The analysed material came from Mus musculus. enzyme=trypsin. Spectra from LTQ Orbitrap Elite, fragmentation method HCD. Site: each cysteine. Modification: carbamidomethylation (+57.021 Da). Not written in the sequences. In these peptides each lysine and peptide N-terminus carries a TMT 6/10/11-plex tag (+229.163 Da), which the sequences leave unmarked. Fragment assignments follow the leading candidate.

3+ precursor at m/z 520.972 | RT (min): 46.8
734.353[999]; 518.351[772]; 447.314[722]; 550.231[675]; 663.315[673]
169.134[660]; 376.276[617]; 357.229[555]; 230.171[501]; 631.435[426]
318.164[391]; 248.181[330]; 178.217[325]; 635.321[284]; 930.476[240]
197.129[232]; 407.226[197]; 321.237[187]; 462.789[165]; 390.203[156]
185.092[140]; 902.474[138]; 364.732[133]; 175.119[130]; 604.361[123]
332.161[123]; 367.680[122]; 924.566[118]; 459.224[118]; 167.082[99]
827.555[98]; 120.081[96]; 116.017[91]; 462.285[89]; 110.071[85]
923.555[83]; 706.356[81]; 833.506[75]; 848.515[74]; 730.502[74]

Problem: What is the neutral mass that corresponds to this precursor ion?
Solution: A neutral mass of 1559.894 Da follows from (m/z − 1.00728) × 3.

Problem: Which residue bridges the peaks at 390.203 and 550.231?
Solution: Delta = 160.028; match: cysteine (C) with carbamidomethylation (residue mass 160.031).

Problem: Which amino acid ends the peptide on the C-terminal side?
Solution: Residue: lysine (K).

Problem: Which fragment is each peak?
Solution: 376.276 is y_1, 447.314 is y_2, 518.351 is y_3, 631.435 is y_4, 730.502 is y_5, 827.555 is y_6, 390.203 is b_1, 550.231 is b_2, 663.315 is b_3, 734.353 is b_4, 930.476 is b_6, 635.321 is a_3, 706.356 is a_4, 902.474 is a_6, 169.134 is internal-PV-28, 197.129 is internal-PV, 230.171 is intact tag

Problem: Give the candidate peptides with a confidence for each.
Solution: CCIAPVLAAK
Confidence: 99%